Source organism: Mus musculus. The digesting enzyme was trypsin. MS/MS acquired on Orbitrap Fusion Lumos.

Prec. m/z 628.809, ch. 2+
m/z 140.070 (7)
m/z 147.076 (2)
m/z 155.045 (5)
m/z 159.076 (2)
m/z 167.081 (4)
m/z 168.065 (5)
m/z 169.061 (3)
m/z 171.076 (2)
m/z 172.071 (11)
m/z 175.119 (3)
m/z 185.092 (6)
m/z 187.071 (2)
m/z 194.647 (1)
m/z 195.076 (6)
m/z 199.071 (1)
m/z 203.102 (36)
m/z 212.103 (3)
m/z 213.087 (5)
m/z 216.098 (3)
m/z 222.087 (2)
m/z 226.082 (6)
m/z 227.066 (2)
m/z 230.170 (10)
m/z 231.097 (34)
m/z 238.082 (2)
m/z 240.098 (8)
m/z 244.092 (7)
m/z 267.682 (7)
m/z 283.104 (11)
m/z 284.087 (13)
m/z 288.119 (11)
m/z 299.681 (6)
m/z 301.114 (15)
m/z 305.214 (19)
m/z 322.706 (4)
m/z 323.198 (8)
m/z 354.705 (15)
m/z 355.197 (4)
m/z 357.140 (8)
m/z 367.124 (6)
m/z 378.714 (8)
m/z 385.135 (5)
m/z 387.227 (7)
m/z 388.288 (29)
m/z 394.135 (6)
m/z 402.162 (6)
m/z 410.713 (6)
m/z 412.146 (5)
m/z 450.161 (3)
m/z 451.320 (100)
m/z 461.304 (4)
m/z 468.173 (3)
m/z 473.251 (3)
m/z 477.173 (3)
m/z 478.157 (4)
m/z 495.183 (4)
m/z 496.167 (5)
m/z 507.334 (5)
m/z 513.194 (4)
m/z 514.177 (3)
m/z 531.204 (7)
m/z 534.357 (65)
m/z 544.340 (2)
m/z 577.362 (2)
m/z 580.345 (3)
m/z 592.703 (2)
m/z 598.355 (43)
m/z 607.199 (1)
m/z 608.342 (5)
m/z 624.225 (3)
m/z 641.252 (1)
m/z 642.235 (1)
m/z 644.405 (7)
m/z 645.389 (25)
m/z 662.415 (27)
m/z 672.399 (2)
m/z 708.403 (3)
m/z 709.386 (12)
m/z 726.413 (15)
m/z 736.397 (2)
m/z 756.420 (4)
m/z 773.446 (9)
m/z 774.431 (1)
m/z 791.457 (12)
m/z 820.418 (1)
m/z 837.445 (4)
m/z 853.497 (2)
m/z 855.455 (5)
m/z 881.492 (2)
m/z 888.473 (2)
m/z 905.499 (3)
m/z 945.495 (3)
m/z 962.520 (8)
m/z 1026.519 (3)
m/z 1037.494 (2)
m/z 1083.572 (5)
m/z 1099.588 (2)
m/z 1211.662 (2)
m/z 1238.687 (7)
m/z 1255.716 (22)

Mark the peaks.
203.102 is a2 | 213.087 is b2-H2O | 231.097 is b2 | 283.104 is int EGN-H2O | 288.119 is b3 | 301.114 is int EGN | 305.214 is cleaved tag | 385.135 is b4-NH3 | 402.162 is b4 | 451.320 is y1 | 513.194 is b5-H2O | 514.177 is b5-NH3 | 531.204 is b5 | 534.357 is y2-CH4SO | 580.345 is y2-H2O | 598.355 is y2 | 641.252 is b6-H2O | 642.235 is b6-NH3 | 662.415 is y3-CH4SO | 708.403 is y3-H2O | 709.386 is y3-NH3 | 726.413 is y3 | 791.457 is y4-CH4SO | 837.445 is y4-H2O | 855.455 is y4 | 905.499 is y5-CH4SO | 962.520 is y6-CH4SO | 1026.519 is y6

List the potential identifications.
TEGNEQM(+15.99)K(+304.21), secure, 99%